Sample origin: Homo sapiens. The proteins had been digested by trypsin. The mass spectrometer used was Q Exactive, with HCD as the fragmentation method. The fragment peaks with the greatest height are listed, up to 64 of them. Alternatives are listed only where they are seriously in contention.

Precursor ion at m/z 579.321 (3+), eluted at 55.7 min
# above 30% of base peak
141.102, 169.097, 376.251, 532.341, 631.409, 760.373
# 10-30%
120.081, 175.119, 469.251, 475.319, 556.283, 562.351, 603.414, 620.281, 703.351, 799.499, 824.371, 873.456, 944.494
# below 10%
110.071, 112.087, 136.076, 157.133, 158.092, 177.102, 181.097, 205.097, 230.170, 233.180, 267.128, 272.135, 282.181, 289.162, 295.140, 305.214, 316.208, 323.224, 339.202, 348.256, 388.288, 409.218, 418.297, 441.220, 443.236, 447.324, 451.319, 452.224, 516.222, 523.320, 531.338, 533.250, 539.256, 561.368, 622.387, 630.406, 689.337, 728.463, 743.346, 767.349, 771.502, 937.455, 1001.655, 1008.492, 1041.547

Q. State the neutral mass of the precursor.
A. Subtract 1.00728 from the m/z and multiply the result by 3: 1734.941 Da.

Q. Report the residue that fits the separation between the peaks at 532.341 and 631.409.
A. The peaks are 99.068 apart, matching valine (V) with residue mass 99.068.

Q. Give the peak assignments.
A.
mz,ion
175.119,y1 +R
289.162,y2 +N
533.250,y4 +PM[Oxidation]
267.128,y4(2+)
620.281,y5 +S
767.349,y6 +F
824.371,y7 +G
937.455,y8 +L
1008.492,y9 +A
376.251,b1 +[TMTpro]-A
475.319,b2 +V
532.341,b3 +G
631.409,b4 +V
728.463,b5 +P
799.499,b6 +A
158.092,y1-17
272.135,y2-17
469.251,y4-64
516.222,y4-17
556.283,y5-64
703.351,y6-64
760.373,y7-64
873.456,y8-64
944.494,y9-64
1041.547,y10-64
348.256,a1
447.324,a2
603.414,a4
771.502,a6
141.102,internal PA-28
169.097,internal PA
177.102,internal GF-28
205.097,internal GF
282.181,internal PAL
339.202,internal PALG
112.087,Imm-R-17
120.081,Imm-F
305.214,whole tag

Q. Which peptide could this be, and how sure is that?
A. [TMTpro]-AVGVPALGFSPM[Oxidation]NR
Conf.: 0.99
Not ruled out: none found

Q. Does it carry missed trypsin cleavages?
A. None were missed.

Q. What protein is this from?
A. Aminoacylase-1 (ACY1, Q03154), residues 354 to 367.